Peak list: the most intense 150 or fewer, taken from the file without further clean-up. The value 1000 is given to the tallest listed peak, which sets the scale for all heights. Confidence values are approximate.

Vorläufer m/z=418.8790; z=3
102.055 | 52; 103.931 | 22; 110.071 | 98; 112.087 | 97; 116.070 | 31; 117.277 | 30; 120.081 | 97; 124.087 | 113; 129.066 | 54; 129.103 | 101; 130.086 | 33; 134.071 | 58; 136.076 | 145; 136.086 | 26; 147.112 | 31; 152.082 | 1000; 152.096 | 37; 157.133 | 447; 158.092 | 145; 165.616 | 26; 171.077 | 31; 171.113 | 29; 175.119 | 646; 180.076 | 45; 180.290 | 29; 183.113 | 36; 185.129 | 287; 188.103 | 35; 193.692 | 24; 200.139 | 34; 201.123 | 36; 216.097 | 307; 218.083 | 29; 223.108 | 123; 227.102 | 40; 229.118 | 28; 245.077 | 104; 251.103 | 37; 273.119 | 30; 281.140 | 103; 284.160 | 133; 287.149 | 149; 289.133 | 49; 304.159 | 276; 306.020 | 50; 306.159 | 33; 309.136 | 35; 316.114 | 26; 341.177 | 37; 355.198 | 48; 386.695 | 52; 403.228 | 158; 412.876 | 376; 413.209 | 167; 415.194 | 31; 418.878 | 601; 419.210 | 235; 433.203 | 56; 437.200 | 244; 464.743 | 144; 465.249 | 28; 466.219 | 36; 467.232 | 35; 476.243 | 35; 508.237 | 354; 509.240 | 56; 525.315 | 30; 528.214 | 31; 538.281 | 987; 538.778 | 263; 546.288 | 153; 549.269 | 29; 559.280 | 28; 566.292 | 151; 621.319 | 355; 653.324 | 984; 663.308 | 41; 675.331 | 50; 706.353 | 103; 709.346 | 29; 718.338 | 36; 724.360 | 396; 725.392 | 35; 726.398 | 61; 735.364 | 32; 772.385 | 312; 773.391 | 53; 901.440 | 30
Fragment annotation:
m/z 102.055: E immonium
m/z 110.071: H immonium
m/z 112.087: R-NH3 immonium
m/z 120.081: F immonium
m/z 152.082: a1+
m/z 158.092: y1-NH3+
m/z 175.119: y1+
m/z 180.076: b1+
m/z 227.102: internal PE
m/z 304.159: y2+
m/z 309.136: b2-H2O+
m/z 386.695: y6++
m/z 412.876: precursor-H2O+++
m/z 413.209: precursor-H2O+++ 13C
m/z 415.194: y3-H2O+
m/z 418.878: precursor+++
m/z 419.210: precursor+++ 13C
m/z 433.203: y3+
m/z 464.743: y7++
m/z 465.249: y7++ 13C
m/z 466.219: b3-NH3+
m/z 467.232: b7-H2O++
m/z 476.243: b7++
m/z 538.281: y8++
m/z 538.778: y8++ 13C
m/z 546.288: y4+
m/z 675.331: y5+
m/z 709.346: b5+
m/z 772.385: y6+
m/z 773.391: y6+ 13C
Leading candidate: [Acetyl]-HFRPELEER 0.80; alternatively something unlisted 0.20
Observed mass: 1253.615 Da

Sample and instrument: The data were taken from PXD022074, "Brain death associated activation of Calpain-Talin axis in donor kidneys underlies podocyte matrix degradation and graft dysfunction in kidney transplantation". The biological material was derived from Homo sapiens. Experimental condition: run type: fraction series; material: kidney cortex biopsy, pooled; fraction: gel slice 14. The protein sample was treated with trypsin for digestion. Mass spectrometer: Q Exactive HF.